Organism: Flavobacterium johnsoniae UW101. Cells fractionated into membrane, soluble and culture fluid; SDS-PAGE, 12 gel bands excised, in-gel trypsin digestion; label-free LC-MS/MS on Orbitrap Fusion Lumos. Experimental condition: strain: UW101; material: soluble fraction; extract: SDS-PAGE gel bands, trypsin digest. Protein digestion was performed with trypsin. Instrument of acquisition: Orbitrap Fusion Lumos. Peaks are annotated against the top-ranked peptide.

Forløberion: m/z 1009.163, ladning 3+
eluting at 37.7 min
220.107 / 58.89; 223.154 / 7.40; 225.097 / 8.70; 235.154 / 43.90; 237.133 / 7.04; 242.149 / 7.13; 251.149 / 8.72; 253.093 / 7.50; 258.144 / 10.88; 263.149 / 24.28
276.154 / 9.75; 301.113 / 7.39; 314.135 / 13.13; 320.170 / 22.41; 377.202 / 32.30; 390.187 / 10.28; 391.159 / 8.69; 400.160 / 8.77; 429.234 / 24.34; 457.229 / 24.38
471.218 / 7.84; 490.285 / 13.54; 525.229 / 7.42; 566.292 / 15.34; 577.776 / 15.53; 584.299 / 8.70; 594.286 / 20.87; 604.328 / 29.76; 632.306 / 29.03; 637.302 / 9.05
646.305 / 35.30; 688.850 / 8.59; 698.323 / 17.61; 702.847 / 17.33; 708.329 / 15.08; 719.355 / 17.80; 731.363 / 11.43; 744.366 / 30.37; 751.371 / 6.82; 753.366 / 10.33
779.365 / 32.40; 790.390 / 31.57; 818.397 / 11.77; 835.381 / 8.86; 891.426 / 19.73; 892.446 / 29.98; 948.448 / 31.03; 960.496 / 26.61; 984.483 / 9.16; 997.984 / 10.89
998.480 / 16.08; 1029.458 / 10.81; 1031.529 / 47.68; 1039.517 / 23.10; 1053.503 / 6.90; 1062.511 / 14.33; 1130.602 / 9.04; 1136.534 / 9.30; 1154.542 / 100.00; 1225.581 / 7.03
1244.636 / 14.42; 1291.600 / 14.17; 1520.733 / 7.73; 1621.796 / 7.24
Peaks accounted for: [(276.15, "y2"), (377.20, "y3"), (490.29, "y4"), (604.33, "y5"), (719.36, "y6"), (790.39, "y7"), (960.50, "y9"), (1031.53, "y10"), (1130.60, "y11"), (1244.64, "y12"), (1621.80, "y15"), (263.15, "b2"), (320.17, "b3"), (457.23, "b4"), (594.29, "b5"), (708.33, "b6"), (779.37, "b7"), (390.19, "b7^2"), (892.45, "b8"), (1039.52, "b9"), (1154.54, "b10"), (577.78, "b10^2"), (1291.60, "b11"), (646.31, "b11^2"), (702.85, "b12^2"), (753.37, "b13^2"), (891.43, "b15^2"), (948.45, "b16^2"), (997.98, "b17^2"), (258.14, "y2-H2O"), (237.13, "y4-NH3^2"), (1136.53, "b10-H2O"), (637.30, "b11-H2O^2"), (744.37, "b13-H2O^2"), (818.40, "b14-NH3^2"), (1053.50, "b19-NH3^2"), (235.15, "a2"), (429.23, "a4"), (566.29, "a5"), (751.37, "a7"), (223.15, "internal HL-CO"), (225.10, "internal DH-CO"), (242.15, "internal AGI"), (251.15, "internal HL"), (253.09, "internal DH"), (301.11, "internal ADN"), (391.16, "internal FEN"), (400.16, "internal FDH"), (998.48, "b17^2 isotope")]
Candidate: (+26.02)-VHGHHNAIFDHLTFENVAGIADNLTEK (confidence 0.90)
Modified residues: an acetaldehyde adduct on the N-terminus; Bond coverage: 22 of 26; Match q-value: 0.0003; Organism: Flavobacterium johnsoniae; Residues the ladder does not order: V1-H2, F14-E15, G19-I20, E26-K27